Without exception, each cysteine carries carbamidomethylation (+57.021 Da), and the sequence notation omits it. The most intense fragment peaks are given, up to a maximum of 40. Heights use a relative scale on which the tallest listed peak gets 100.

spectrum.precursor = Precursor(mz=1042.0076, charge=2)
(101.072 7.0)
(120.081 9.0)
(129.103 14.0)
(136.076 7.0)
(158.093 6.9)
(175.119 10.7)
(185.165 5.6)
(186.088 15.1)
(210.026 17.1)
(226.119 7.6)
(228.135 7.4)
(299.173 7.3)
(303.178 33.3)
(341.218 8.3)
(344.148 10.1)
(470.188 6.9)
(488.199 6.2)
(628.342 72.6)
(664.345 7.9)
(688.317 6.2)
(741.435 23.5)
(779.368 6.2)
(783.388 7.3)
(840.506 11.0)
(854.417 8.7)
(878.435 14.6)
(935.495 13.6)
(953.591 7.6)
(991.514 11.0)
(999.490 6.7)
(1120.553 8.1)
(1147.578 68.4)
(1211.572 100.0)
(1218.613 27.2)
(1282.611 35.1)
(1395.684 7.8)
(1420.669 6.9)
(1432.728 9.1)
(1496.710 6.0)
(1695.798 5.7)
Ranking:
  GSVEDVTLAPDGLSM(+15.99)SFSVR (confidence 90%)
Mods: oxidation on M15
Monoisotopic mass: 2081.9939 Da
Precursor error: +3.2 ppm
Matched intensity: 52%
Bond coverage: 6 of 19
Residues the ladder does not order: G1-D5, V6-T7, P10-D11, G12-V19
Peak labels:
ion	m/z
F immonium	120.081
y1-NH3	158.093
y1	175.119
b3-H2O	226.119
internal VED	344.148
b5-H2O	470.188
b5	488.199
b7	688.317
b8-H2O	783.388
b9-H2O	854.417
y9-CH4SO	935.495
y9	999.490
y11-CH4SO	1147.578
y11	1211.572
y12-CH4SO	1218.613
y12	1282.611
y13	1395.684

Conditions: The specimen is from Trypanosoma brucei. Experimental condition: material: cells; time: bloodstream form. Proteins were subjected to digestion with trypsin. Data acquired on Q Exactive. Fragment m/z values are singly charged equivalents where a charge could be assigned, and as recorded otherwise.